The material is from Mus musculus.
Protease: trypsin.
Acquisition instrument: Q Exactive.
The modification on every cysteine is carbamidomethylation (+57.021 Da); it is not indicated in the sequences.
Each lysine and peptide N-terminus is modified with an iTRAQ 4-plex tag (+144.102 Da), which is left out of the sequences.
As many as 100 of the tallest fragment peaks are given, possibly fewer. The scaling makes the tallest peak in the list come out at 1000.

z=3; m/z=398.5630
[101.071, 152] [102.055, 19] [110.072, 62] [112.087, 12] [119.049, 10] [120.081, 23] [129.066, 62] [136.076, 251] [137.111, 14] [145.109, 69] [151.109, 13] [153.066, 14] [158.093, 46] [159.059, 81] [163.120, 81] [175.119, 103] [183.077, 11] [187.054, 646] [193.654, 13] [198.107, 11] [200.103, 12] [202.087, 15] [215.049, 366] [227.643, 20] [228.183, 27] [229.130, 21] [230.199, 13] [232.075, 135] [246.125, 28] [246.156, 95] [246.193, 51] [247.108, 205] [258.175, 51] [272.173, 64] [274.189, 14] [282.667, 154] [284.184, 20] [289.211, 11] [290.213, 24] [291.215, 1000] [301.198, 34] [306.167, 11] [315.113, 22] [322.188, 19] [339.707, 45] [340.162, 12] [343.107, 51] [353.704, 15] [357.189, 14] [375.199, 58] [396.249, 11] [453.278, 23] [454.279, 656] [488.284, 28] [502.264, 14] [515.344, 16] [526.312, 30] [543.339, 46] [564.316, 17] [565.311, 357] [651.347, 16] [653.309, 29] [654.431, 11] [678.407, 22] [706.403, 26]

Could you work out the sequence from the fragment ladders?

Neutral precursor mass: 1192.667 Da, from m/z 398.5630 at charge 3+.

y series (read from the C-terminus; start 19.018, water plus a proton):
y1 175.119: +156.101 = R
y2 246.156: +71.037 = A
y3 375.199: +129.043 = E
y4 488.284: +113.085 = L/I
y5 651.347: +163.063 = Y
The last y ion falls 542.33 short of MH+, which corresponds to an unread stretch

b series, reading in from the N-terminus, initial value a proton (1.007):
b 543.339: +542.332 = an unread stretch
b 706.403: +163.064 = Y

That gives [542.332]YLEAR; these steps do not settle the rest. L = Leu or Ile.

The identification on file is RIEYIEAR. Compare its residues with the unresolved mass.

(+144.10)-RIE weighs 542.330, for the gap of 542.332.
The peptide's calculated mass is 1192.669 Da.

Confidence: confident, 99%
Assigned peaks: 102.055 (imm(E)), 112.087 (imm(R-NH3)), 136.076 (imm(Y)), 145.109 (whole tag), 151.109 (b1++), 158.093 (y1-NH3), 175.119 (y1), 229.130 (y2-NH3), 246.156 (y2), 272.173 (b3++), 353.704 (b4++), 357.189 (y3-H2O), 375.199 (y3), 488.284 (y4), 515.344 (a3), 526.312 (b3-NH3), 543.339 (b3), 651.347 (y5), 678.407 (a4), 706.403 (b4)